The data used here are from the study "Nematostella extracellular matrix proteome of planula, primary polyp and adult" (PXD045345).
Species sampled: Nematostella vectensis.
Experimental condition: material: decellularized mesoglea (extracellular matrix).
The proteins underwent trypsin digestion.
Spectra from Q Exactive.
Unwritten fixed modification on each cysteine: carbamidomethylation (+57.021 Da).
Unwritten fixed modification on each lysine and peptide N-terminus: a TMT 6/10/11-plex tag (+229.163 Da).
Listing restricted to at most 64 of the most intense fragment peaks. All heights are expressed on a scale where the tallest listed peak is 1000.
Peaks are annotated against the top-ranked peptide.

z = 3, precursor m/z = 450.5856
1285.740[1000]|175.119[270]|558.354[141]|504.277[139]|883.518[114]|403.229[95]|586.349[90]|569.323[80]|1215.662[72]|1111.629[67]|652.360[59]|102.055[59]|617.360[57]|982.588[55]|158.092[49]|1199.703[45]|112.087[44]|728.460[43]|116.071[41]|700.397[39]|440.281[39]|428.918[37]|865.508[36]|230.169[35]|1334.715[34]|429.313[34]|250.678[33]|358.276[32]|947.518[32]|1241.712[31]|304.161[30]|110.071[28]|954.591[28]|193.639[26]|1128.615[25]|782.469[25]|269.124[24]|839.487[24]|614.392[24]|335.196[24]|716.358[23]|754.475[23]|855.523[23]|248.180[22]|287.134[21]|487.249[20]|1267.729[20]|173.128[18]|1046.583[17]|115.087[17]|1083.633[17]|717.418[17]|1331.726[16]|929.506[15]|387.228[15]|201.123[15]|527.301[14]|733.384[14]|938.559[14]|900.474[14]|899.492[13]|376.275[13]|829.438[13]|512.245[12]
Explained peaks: 175.119 y1 | 304.161 y2 | 403.229 y3 | 504.277 y4 | 617.360 y5 | 193.639 b1^2 | 586.349 b3 | 733.384 b4 | 947.518 b6 | 1046.583 b7 | 158.092 y1-NH3 | 287.134 y2-NH3 | 487.249 y4-NH3 | 700.397 y6-CH4SO | 900.474 y8-CH4SO | 440.281 b2-NH3 | 569.323 b3-NH3 | 716.358 b4-NH3 | 782.469 b5-CH4SO | 829.438 b5-NH3 | 883.518 b6-CH4SO | 929.506 b6-H2O | 982.588 b7-CH4SO | 1111.629 b8-CH4SO | 358.276 a1 | 429.313 a2 | 558.354 a3 | 102.055 E immonium | 112.087 R-NH3 immonium | 230.169 intact tag
Peptide matches:
* RAEM[Oxidation]LTVER [99%]
PTMs: oxidation on M4; Molecular formula: C53[13C]4H101N16[15N]O18S; Calculated monoisotopic mass: 1348.7336 Da; Share of listed intensity explained: 47%; Taxon: Nematostella vectensis; Order not shown by the fragments: A2-E3